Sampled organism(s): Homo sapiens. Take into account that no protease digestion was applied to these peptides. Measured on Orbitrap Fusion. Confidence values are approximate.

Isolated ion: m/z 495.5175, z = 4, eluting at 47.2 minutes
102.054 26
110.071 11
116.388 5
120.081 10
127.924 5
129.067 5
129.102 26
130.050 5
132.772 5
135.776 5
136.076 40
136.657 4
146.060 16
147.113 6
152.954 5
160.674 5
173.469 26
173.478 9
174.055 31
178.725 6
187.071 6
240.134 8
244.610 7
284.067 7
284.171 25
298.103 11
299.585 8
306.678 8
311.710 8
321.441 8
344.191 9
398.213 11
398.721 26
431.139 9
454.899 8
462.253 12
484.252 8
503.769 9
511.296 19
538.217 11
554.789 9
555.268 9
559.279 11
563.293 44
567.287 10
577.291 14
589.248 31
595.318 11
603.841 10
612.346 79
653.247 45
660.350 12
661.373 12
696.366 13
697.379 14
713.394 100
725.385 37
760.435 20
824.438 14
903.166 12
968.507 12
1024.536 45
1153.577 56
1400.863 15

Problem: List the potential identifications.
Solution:
* (-17.03)-QKKVEELEGEITTLNHK - high

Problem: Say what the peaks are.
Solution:
- y6+, 713.394
- y5+, 612.346
- b10+, 1153.577
- b9+, 1024.536
- b6+, 725.385
- immonium E, 102.054
- y1-H2O+, 129.102
- y2+, 284.171
- y4+, 511.296
- b10++, 577.291
- y6-NH3+, 696.366
- p+++, 660.350
- y5-NH3+, 595.318
- y3+, 398.213
- immonium H, 110.071
- b9-H2O++, 503.769
- b8++, 484.252
- b2+, 240.134
- y5++, 306.678
- int. EG, 187.071
- y1+, 147.113

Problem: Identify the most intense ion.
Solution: m/z 713.394 is labelled y6+, which refers to the last 6 residues (TTLNHK), charge 1+.

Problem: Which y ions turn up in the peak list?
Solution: y1, y2, y3, y4, y5 and y6.

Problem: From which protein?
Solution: Bone marrow stromal antigen 2 (BST2, Q10589), residues 110 to 126.

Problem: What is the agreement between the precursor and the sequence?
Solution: The mass error is +1.9 ppm, as the calculated m/z is 495.5166.